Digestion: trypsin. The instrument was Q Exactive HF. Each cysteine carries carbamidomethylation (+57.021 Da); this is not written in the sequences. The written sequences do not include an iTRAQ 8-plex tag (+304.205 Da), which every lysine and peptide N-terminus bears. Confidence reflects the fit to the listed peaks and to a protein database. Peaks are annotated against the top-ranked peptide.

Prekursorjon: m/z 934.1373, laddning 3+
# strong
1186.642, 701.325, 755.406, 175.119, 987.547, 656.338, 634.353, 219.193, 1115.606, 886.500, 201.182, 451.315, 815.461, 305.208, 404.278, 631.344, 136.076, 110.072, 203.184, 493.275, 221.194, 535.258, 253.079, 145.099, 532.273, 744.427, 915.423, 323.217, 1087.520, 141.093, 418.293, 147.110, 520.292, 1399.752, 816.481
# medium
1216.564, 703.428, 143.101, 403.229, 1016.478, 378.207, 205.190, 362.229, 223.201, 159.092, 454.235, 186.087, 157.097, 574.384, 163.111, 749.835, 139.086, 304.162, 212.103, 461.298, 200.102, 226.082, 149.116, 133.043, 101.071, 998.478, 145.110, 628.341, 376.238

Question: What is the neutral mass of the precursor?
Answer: The expression (m/z − 1.00728) × 3 evaluates to 2799.390 Da.

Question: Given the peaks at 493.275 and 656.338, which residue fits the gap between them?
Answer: That is a gap of 163.063, so it matches tyrosine (Y) (residue mass 163.063).

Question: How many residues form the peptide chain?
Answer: It contains 24 residues.

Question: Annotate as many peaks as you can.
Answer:
175.119 y1 +R
304.162 y2 +E
403.229 y3 +V
532.273 y4 +E
631.344 y5 +V
744.427 y6 +I
815.461 y7 +A
886.500 y8 +A
987.547 y9 +T
1115.606 y10 +Q
1186.642 y11 +A
1399.752 y14 +GGV
493.275 b2 +GM
656.338 b3 +Y
755.406 b4 +V
1016.478 b6 +CT
1087.520 b7 +A
1216.564 b8 +E
634.353 y12-H2O++
998.478 b6-H2O
628.341 a3
157.097 int(GV)
186.087 int(NA)
200.102 int(AQ)
101.071 immonium Q
133.043 immonium C(cam)
136.076 immonium Y

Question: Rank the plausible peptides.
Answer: GMYVCTAENAGGVAQTAAIVEVER [99%]

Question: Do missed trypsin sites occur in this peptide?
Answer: No, none.